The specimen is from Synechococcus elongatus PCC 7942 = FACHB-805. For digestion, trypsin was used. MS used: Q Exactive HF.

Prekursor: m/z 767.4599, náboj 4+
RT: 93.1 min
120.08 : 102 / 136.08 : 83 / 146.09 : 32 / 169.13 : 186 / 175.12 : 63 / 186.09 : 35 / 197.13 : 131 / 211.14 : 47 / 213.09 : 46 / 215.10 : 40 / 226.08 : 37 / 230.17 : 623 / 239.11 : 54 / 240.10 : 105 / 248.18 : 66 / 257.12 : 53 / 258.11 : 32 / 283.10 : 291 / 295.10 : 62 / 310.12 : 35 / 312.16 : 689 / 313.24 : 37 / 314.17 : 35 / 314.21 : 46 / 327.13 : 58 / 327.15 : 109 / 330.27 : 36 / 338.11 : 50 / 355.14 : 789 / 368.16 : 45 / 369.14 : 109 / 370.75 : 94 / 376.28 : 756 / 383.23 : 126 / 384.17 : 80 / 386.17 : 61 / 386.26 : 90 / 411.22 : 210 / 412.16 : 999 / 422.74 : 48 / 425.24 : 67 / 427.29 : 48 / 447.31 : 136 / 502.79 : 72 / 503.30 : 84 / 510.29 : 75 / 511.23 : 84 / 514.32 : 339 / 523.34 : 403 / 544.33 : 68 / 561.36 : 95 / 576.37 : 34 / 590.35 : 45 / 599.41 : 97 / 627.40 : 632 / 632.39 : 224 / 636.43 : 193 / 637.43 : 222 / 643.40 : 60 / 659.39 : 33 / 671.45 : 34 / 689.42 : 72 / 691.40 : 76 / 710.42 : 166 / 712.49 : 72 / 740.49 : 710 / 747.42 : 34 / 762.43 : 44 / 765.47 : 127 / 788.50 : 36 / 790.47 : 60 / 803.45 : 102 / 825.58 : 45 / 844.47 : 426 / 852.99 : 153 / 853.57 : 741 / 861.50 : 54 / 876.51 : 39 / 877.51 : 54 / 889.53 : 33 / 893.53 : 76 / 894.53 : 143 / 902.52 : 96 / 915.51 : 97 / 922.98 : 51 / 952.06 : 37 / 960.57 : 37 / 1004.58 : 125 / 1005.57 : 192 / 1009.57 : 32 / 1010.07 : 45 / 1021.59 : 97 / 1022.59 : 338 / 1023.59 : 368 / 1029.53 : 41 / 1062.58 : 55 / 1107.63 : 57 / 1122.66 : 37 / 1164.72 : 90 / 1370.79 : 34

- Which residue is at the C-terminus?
  K, lysine.

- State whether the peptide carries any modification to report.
  Yes, namely a TMT 6/10/11-plex tag on the N-terminus, a TMT 6/10/11-plex tag on K15 and a TMT 6/10/11-plex tag on K23.

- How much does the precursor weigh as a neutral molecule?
  It is 3065.810 Da, since (m/z − 1.00728) × 4 gives that value.

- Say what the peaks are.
  376.28 (y1+) | 447.31 (y2+) | 561.36 (y3+) | 632.39 (y4+) | 747.42 (y5+) | 844.47 (y6+) | 422.74 (y6++) | 915.51 (y7+) | 1062.58 (y8+) | 710.42 (y9++) | 803.45 (y11++) | 852.99 (y12++) | 902.52 (y13++) | 952.06 (y14++) | 1009.57 (y15++) | 1107.63 (y17++) | 894.53 (y21+++) | 386.26 (b2+) | 514.32 (b3+) | 627.40 (b4+) | 740.49 (b5+) | 853.57 (b6+) | 1164.72 (b9+) | 544.33 (y3-NH3+) | 599.41 (a4+) | 712.49 (a5+) | 825.58 (a6+) | 257.12 (int ANA) | 312.16 (int PVD) | 314.17 (int VDV) | 411.22 (int PVDV) | 425.24 (int LPVD) | 510.29 (int PVDVV) | 576.37 (int K[TMT6plex]FA) | 643.40 (int VADK[TMT6plex]) | 691.40 (int ADK[TMT6plex]F) | 120.08 (imm. F) | 230.17 (whole tag) | 1010.07 (y15++ M+1)

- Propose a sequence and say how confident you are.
  [TMT6plex]-GVQLLLPVDVVVADK[TMT6plex]FAPDANAK[TMT6plex]
Estimated confidence: confident
Not ruled out: none close

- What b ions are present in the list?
  b2, b3, b4, b5, b6 and b9.

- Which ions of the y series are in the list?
  y1, y2, y3, y4, y5, y6, y7, y8, y9, y11, y12, y13, y14, y15, y17 and y21.

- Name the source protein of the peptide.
  Phosphoglycerate kinase (pgk, Q31P73), residues 262 to 284 (shared; other genes: 1).